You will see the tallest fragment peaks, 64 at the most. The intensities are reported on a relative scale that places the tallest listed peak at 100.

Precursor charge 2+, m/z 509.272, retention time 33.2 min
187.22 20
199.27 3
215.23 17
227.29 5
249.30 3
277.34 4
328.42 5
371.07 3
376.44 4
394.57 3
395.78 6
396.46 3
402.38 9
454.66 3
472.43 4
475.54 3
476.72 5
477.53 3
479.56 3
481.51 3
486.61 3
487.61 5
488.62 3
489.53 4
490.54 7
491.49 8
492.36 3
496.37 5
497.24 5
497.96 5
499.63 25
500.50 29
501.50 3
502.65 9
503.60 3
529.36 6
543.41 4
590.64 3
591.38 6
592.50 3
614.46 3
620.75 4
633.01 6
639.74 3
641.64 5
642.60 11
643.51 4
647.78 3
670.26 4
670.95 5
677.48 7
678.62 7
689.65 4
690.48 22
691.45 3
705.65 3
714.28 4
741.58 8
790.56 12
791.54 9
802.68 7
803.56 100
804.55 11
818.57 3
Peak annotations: -
Plausible peptides: unassigned
Precursor neutral mass: 1016.529 Da

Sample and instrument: Taxonomy: Homo sapiens. Sample details: strain: HCT116; material: cells; treatment: anti-FLAG immunoprecipitation (iChIP of p16INK4A locus). Proteins were cut into peptides with trypsin. The instrument was LTQ Orbitrap Velos, and the fragmentation method was CID. Fragment m/z values are accurate only to about 0.5.